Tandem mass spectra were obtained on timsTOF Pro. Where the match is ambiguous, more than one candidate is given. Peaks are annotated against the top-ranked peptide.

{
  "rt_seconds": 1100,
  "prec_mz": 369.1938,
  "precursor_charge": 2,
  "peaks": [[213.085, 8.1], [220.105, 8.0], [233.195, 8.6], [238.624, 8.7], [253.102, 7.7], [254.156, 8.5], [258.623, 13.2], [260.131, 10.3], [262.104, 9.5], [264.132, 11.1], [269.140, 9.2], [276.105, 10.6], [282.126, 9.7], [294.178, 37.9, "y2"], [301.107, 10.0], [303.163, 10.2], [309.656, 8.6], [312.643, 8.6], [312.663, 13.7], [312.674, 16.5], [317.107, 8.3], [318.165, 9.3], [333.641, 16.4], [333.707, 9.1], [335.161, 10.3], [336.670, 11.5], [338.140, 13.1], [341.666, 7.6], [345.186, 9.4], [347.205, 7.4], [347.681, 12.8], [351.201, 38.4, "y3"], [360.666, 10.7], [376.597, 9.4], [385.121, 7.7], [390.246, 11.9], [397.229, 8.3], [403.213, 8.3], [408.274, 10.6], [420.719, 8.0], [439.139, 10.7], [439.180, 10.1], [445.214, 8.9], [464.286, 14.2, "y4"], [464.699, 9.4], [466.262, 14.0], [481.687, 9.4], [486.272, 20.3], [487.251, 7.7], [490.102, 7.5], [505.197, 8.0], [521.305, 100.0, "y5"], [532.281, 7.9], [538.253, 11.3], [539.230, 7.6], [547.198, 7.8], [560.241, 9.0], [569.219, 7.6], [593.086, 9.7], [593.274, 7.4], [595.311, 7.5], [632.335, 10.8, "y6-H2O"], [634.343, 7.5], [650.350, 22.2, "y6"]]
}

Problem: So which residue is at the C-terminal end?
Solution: K (lysine).

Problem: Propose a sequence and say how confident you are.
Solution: SEGLGFK
Confidence: near certain

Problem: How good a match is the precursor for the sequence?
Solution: Referenced to the computed m/z of 369.1951, the error is -3.4 ppm.

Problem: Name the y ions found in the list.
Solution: y2, y3, y4, y5 and y6.

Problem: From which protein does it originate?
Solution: Embryonic protein DC-8-like (LOC101509550, A0A1S2YPX2, Cicer arietinum), residues 77 to 83.

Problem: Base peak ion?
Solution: m/z 521.305 is labelled y5, which refers to the last 5 residues (GLGFK), charge 1+.